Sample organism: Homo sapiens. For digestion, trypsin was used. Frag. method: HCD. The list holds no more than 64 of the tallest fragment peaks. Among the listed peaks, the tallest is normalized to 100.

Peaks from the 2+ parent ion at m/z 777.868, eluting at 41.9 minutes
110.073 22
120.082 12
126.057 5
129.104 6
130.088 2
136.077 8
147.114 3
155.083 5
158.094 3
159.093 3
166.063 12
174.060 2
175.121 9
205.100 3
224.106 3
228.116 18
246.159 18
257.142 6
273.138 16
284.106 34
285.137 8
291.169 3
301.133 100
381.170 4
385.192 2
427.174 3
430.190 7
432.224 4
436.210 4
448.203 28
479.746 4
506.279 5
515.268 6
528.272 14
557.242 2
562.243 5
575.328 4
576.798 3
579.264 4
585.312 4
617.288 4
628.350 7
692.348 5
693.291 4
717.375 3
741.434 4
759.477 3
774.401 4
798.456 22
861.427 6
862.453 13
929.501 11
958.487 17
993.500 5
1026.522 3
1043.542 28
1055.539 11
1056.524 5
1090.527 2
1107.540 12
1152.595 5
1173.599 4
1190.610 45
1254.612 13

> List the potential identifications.
YHFNMGLLM(ox)GEAR 99%

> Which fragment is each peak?
immonium H = 110.07 | immonium F = 120.08 | immonium Y = 136.08 | y1-NH3 = 158.09 | y1 = 175.12 | y2 = 246.16 | internal-HF-CO = 257.14 | a2 = 273.14 | internal-HF = 285.14 | b2 = 301.13 | b3-H2O = 430.19 | y4 = 432.22 | b3 = 448.20 | b4 = 562.24 | y5 = 579.26 | y6-CH4SO = 628.35 | y6 = 692.35 | b5 = 693.29 | y7-CH4SO = 741.43 | y8-CH4SO = 798.46 | y8 = 862.45 | y9-CH4SO = 929.50 | y9 = 993.50 | y10-CH4SO = 1043.54 | y10 = 1107.54 | y11-CH4SO = 1190.61 | y11 = 1254.61